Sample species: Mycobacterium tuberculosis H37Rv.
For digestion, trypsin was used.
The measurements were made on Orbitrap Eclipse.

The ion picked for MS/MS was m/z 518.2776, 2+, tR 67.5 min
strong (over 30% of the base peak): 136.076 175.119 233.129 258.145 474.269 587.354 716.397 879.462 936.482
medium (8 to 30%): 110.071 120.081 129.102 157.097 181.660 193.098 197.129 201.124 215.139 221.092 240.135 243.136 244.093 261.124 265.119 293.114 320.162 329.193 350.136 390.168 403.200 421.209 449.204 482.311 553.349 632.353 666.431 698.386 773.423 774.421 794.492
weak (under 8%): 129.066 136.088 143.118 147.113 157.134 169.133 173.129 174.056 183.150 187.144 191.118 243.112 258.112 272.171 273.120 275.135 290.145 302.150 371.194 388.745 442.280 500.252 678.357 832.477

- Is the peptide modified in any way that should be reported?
  Modifications to report: none.

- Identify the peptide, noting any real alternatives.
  {"VGYEIALDR": "99%"}

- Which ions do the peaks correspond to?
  {"y1": 175.119, "y2": 290.145, "y4": 474.269, "y5": 587.354, "y6": 716.397, "y7": 879.462, "y8": 936.482, "b2": 157.097, "b3": 320.162, "b4": 449.204, "y2-NH3": 273.120, "y6-H2O": 698.386, "b3-H2O": 302.150, "a2": 129.102, "a4": 421.209, "GY-CO internal": 193.098, "GY internal": 221.092, "YE-CO internal": 265.119, "YE internal": 293.114, "GYE internal": 350.136, "imm(Y)": 136.076}
Probable co-eluting peptide: LEQLAPLPR, 2+, precursor 518.81. Ions: b2 243.136, y2 272.171, b3 371.194, y4 482.311, y5 553.349, y6 666.431, y7 794.492